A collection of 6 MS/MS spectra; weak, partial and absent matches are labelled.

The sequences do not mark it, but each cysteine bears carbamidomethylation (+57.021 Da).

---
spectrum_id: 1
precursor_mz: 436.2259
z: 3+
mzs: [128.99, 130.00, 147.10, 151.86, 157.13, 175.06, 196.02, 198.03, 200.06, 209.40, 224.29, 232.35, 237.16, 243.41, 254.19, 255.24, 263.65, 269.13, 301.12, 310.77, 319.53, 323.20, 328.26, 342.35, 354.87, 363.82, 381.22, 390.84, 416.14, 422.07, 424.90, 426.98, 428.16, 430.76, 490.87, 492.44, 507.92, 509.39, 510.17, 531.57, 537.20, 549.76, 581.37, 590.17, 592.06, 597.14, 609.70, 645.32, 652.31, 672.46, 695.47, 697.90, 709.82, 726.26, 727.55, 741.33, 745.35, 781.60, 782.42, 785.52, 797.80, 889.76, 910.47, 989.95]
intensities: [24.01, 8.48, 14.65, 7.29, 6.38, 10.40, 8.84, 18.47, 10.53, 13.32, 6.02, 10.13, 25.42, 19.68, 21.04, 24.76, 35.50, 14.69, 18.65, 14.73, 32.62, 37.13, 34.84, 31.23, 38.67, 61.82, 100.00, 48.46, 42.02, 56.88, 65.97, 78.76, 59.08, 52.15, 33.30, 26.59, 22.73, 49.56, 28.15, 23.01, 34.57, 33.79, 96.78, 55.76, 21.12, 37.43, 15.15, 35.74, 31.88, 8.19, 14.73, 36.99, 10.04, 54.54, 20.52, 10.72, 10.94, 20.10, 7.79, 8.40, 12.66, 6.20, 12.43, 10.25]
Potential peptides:
1. [Delta:H(2)C(2)]-KNKEEAAEYAK: 60%
Labelled peaks: 147.10 [y1], 381.22 [y3], 581.37 [y5], 652.31 [y6], 910.47 [y8], 269.13 [b2], 263.65 [b4++], 328.26 [b5++], 726.26 [b6], 363.82 [b6++], 200.06 [y2-H2O]

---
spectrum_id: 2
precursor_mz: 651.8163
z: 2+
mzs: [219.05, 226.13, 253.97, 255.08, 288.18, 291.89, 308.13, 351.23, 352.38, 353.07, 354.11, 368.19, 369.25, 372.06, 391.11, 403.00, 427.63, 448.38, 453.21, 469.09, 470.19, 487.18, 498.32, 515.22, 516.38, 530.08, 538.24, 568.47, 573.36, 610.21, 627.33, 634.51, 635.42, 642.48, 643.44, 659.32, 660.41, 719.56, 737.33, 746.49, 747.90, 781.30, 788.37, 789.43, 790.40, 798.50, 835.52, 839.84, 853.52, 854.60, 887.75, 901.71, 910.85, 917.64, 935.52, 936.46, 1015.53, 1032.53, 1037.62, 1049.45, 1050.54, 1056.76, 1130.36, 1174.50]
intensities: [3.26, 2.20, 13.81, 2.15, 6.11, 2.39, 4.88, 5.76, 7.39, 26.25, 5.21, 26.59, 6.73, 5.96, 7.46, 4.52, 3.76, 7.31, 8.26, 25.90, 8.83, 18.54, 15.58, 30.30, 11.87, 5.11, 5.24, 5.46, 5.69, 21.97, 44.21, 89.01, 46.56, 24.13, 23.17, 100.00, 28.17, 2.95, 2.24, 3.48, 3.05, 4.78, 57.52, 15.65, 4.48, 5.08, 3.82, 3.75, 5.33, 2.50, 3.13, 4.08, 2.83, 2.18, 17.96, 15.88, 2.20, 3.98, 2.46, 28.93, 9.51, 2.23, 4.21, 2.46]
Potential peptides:
1. [Delta:H(2)C(2)]-INNFEPNCLR: 80%
Labelled peaks: 288.18 [y2], 448.38 [y3], 659.32 [y5], 788.37 [y6], 935.52 [y7], 1049.45 [y8], 253.97 [b2], 368.19 [b3], 515.22 [b4], 1015.53 [b8], 1032.53 [y8-NH3], 351.23 [b3-NH3], 498.32 [b4-NH3], 627.33 [b5-NH3], 226.13 [a2], 487.18 [a4], 369.25 [b3 iso1], 516.38 [b4 iso1], 660.41 [y5 iso1], 789.43 [y6 iso1], 1050.54 [y8 iso1]

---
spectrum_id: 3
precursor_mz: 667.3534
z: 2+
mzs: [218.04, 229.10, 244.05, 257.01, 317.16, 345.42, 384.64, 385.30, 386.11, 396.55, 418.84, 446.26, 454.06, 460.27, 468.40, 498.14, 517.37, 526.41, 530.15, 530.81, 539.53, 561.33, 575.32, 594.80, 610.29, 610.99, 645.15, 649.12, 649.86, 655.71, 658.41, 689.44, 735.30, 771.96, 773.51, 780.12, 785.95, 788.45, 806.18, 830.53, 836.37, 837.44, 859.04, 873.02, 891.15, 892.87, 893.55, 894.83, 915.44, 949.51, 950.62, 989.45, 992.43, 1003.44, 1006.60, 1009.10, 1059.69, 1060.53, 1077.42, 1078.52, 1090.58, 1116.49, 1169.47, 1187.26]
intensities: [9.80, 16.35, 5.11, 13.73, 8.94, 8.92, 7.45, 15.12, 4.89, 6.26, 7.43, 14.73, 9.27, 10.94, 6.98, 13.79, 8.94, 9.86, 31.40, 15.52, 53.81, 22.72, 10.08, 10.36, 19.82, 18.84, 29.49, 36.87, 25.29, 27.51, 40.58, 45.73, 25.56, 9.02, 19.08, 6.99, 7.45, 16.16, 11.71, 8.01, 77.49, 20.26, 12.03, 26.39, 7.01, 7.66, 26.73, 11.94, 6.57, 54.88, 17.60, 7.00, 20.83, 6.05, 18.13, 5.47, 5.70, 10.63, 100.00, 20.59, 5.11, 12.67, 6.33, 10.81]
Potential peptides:
1. LE[Methyl]QLFQDEVAK: 90%
Mods: methylation on E2; Protein: Plectin (PLEC, Q15149); Location: 2653-2663
Labelled peaks: 218.04 [y2], 317.16 [y3], 446.26 [y4], 561.33 [y5], 689.44 [y6], 345.42 [y6++], 836.37 [y7], 418.84 [y7++], 949.51 [y8], 1077.42 [y9], 539.53 [y9++], 610.99 [y10++], 257.01 [b2], 385.30 [b3], 498.14 [b4], 773.51 [b6], 1116.49 [b9], 1059.69 [y9-H2O], 1060.53 [y9-NH3], 1169.47 [b10-H2O], 229.10 [a2], 989.45 [a8], 658.41 [parent-H2O++], 386.11 [b3 iso1], 837.44 [y7 iso1], 950.62 [y8 iso1], 1078.52 [y9 iso1]

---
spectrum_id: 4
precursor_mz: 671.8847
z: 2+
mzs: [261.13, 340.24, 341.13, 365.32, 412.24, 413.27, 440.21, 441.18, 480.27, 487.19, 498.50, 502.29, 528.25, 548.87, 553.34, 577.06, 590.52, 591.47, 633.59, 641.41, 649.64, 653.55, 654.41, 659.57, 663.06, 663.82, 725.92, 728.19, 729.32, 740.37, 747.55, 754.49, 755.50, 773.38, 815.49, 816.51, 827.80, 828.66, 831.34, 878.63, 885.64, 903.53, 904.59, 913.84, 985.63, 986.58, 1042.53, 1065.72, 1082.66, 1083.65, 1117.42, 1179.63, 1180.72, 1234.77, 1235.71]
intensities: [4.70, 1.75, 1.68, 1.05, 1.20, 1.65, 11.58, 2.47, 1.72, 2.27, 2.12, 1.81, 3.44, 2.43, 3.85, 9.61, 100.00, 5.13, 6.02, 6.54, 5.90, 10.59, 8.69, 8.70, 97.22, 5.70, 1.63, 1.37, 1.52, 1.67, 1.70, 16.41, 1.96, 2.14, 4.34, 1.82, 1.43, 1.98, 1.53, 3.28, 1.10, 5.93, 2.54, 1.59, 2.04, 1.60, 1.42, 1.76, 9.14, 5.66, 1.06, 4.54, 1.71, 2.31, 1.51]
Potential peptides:
1. [Delta:H(2)C(2)]-HPPAVYVLPPAR: 85%
Mods: an acetaldehyde adduct on the N-terminus
Labelled peaks: 440.21 [y4], 553.34 [y5], 815.49 [y7], 985.63 [y9], 1082.66 [y10], 1179.63 [y11], 590.52 [y11++], 261.13 [b2], 528.25 [b5], 903.53 [b8], 773.38 [b7-NH3], 663.06 [parent-H2O++], 441.18 [y4 iso1], 816.51 [y7 iso1], 904.59 [b8 iso1], 986.58 [y9 iso1], 1083.65 [y10 iso1], 1180.72 [y11 iso1]

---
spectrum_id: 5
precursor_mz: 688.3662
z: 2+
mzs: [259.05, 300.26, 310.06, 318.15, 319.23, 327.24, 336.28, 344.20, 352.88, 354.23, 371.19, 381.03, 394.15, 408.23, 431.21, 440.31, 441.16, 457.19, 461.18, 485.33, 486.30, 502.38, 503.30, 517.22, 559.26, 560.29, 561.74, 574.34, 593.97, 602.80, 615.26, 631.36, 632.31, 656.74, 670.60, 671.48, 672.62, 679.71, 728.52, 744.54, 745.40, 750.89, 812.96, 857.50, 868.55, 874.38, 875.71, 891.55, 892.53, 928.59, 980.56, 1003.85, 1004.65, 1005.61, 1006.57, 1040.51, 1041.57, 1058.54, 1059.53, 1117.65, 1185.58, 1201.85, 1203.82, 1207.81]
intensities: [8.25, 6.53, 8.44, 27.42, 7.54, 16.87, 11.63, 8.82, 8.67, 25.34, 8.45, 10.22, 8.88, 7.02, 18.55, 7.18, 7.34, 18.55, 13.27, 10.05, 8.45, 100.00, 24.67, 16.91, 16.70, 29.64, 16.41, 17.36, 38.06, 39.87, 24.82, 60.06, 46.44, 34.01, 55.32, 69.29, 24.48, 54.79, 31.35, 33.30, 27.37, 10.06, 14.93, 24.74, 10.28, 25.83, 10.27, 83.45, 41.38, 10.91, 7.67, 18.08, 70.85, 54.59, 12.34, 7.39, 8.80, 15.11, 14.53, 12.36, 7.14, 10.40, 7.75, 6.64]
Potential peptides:
1. GNSIIM[Oxidation]LEALE[Methyl]R: 90%
Mods: oxidation on M6 and methylation on E11
Labelled peaks: 318.15 [y2], 431.21 [y3], 502.38 [y4], 631.36 [y5], 744.54 [y6], 891.55 [y7], 1004.65 [y8], 1117.65 [y9], 559.26 [y9++], 602.80 [y10++], 259.05 [b3], 485.33 [b5], 874.38 [b8], 1058.54 [b10], 300.26 [y2-H2O], 354.23 [b4-H2O], 615.26 [b6-NH3], 857.50 [b8-NH3], 928.59 [b9-NH3], 1040.51 [b10-H2O], 1041.57 [b10-NH3], 344.20 [a4], 457.19 [a5], 679.71 [parent-H2O++], 503.30 [y4 iso1], 892.53 [y7 iso1], 1005.61 [y8 iso1]

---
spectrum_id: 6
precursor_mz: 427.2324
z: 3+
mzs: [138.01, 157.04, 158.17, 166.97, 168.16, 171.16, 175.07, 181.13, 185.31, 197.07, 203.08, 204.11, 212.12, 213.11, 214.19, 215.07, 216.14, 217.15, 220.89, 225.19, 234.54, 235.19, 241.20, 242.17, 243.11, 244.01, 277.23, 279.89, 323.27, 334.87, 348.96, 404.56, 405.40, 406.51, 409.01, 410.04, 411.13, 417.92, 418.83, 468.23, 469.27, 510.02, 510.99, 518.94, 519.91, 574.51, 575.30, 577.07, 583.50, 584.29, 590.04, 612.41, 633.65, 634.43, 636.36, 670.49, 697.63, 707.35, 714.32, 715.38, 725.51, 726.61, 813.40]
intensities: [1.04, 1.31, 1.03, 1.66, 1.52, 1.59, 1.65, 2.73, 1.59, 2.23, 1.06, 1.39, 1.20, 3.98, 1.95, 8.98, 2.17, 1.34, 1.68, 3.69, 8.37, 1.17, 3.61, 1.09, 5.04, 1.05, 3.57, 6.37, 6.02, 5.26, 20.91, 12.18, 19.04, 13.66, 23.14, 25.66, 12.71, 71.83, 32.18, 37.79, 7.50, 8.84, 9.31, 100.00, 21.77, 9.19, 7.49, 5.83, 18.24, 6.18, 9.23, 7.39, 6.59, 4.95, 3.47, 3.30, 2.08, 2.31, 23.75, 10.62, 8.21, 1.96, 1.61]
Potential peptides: not identified

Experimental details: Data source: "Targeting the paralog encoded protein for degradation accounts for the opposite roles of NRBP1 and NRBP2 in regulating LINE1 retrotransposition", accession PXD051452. Sample source (organism): Homo sapiens. The study asks how the paralogous pseudokinases NRBP1 and NRBP2 regulate LINE1 retrotransposition. Endogenous NRBP1/2 was immunoprecipitated from MCF-7 cells with an antibody recognising both proteins and compared with a normal rabbit IgG control, in three replicates, to define the interactome. CHAPS lysis, anti-NRBP1/2 or IgG immunoprecipitation on Protein G Dynabeads, 4–12% Bis-Tris gel, in-gel trypsin digestion; nanoLC C18 on LTQ Orbitrap XL (TOP5) or Orbitrap Elite (TOP25), data-dependent acquisition. enzyme=trypsin. MS2 resolution: low (0.5 m/z tolerance).